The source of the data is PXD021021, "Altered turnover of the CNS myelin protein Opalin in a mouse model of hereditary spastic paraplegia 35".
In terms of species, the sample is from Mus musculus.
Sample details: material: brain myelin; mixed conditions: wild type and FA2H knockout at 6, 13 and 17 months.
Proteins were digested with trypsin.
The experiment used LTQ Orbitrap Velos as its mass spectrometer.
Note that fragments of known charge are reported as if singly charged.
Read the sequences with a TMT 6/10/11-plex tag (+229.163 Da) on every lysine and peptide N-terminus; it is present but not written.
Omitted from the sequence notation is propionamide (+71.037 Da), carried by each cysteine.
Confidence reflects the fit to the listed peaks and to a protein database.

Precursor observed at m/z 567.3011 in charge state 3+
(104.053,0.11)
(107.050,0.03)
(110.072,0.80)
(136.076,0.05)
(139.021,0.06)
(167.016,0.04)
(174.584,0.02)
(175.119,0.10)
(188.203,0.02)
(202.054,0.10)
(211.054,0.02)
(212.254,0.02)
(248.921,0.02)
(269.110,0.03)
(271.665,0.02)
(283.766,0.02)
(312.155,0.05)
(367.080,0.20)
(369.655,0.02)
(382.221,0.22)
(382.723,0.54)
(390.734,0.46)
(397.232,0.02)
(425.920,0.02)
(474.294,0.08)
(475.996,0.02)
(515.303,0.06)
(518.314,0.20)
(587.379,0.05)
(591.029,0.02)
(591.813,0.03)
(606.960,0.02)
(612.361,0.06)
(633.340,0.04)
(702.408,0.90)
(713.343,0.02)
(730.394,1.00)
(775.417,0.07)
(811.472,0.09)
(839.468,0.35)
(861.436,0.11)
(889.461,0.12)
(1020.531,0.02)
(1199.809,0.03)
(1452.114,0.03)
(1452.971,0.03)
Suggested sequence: MLIDHMPDVMIR, probability 99%
Elemental formula: C71[13C]4H127N18[15N]O19S3 | Calculated monoisotopic mass: 1698.8822 Da | Mass error: -0.4 ppm | Explained intensity: 61% | Bond coverage: 8 of 11 | From protein: Diacylglycerol lipase-beta (Daglb, Q91WC9) | Organism: Mus musculus | Measured neutral mass: 1698.881 Da
Annotated peaks:
ion	m/z
M immonium	104.05
H immonium	110.07
y1	175.12
internal HM	269.11
internal PDV	312.16
b2	474.29
y4	518.31
b3	587.38
y5	633.34
b4	702.41
y6	730.39
a5	811.47
b5	839.47
y7	861.44